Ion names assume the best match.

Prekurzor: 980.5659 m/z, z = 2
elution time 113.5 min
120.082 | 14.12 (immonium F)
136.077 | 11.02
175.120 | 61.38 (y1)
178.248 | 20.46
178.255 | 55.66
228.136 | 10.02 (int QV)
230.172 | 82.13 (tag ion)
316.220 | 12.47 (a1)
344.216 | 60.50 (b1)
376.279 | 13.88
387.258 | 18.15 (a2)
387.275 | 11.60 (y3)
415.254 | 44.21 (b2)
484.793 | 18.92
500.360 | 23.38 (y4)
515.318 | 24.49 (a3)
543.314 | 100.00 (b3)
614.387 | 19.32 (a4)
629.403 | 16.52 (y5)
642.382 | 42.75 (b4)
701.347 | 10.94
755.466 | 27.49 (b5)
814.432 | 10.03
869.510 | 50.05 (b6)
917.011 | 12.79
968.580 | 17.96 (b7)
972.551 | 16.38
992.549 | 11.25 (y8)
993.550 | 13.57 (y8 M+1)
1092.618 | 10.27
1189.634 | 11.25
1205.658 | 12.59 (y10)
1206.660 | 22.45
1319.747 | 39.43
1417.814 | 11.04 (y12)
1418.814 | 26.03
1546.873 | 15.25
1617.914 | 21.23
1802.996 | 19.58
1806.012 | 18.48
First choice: (+229.16)-NAQVINVFSEEILVR (very high)
PTMs: a TMT 6/10/11-plex tag on the N-terminus; Monoisotopic mass: 1959.0992 Da; Mass error: +9.2 ppm; Intensity explained: 66%; Bond coverage: 11 of 14; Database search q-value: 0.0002; Precursor neutral mass: 1959.117 Da

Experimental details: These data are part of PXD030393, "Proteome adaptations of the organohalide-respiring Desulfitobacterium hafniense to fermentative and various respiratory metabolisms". This sample is of Desulfitobacterium hafniense DCB-2 origin. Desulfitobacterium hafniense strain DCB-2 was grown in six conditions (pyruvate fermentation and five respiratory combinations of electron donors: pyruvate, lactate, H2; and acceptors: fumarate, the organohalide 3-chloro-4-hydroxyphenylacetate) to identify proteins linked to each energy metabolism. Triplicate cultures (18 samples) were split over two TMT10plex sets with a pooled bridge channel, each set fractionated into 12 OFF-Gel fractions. The sample: strain: DCB-2; material: cells; extract: OFF-Gel peptide fraction; fraction: 02. Enzyme: trypsin. Run on Orbitrap Fusion Lumos, fragmented with HCD.